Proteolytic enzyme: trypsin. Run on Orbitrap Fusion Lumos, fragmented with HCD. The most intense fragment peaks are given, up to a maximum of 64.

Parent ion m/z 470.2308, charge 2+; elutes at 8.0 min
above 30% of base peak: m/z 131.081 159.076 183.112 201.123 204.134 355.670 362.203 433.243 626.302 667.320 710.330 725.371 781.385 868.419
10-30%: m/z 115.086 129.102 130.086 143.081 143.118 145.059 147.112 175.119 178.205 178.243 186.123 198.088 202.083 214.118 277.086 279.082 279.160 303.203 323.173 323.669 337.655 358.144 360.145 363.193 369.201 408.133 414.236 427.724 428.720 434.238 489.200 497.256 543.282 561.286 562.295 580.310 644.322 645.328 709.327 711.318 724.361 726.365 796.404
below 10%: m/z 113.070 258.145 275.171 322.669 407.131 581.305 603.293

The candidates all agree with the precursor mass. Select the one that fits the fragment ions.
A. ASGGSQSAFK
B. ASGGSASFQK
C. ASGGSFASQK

ASGGSFASQK (C). Tally of matched b and y ions: 7 for A, 8 for B and 10 for C.

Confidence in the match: 99%
Assigned peaks:
- 129.102: y1-H2O
- 130.086: y1-NH3
- 131.081: a2
- 147.112: y1
- 159.076: b2
- 198.088: b3-H2O
- 202.083: int SGG
- 258.145: y2-NH3
- 275.171: y2
- 360.145: b5
- 362.203: y3
- 433.243: y4
- 489.200: b6-H2O
- 562.295: y5-H2O
- 580.310: y5
- 724.361: y7
- 781.385: y8
- 868.419: y9